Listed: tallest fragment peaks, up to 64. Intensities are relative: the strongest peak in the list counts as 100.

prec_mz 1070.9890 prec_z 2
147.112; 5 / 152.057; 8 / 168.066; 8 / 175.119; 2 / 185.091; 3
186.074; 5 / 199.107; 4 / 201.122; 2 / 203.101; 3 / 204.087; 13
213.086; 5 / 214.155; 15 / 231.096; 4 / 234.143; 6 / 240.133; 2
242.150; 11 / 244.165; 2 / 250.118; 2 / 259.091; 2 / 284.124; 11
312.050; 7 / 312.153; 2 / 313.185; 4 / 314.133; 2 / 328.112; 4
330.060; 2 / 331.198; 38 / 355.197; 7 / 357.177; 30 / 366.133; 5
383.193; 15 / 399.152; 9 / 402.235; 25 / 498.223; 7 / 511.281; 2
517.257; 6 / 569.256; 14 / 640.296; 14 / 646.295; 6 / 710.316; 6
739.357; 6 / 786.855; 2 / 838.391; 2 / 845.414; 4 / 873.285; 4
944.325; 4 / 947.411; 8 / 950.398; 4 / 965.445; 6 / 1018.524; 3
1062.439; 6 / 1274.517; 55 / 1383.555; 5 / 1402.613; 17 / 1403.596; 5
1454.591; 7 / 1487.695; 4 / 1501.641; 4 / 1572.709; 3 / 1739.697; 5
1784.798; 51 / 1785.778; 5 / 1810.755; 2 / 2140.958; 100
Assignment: [+57.0215]-IADPDAVKPDDWDEDAPSK
Confidence: 0.75
Ion assignments: [(147.112, "y(1)"), (234.143, "y(2)"), (331.198, "y(3)"), (402.235, "y(4)"), (517.257, "y(5)"), (646.295, "y(6)"), (947.411, "y(8)"), (1062.439, "y(9)"), (1274.517, "y(11)"), (1402.613, "y(12)"), (1572.709, "y(14)"), (786.855, "y(14)++"), (1784.798, "y(16)"), (950.398, "y(17)++"), (242.150, "b(2)"), (357.177, "b(3)"), (569.256, "b(5)"), (640.296, "b(6)"), (739.357, "b(7)"), (1810.755, "b(16)"), (313.185, "y(3)-H2O"), (214.155, "a(2)"), (2140.958, "parent"), (185.091, "int. PS"), (213.086, "int. DP"), (284.124, "int. ADP"), (328.112, "int. DPD"), (383.193, "int. PDAV"), (399.152, "int. ADPD")]

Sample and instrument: In terms of species, the sample is from Mus musculus. Recorded for this sample: strain: NOD; material: pancreatic islets. Digestion protease: trypsin. Instrument | timsTOF. Where isotope peaks gave a fragment's charge, it was converted to its singly charged m/z.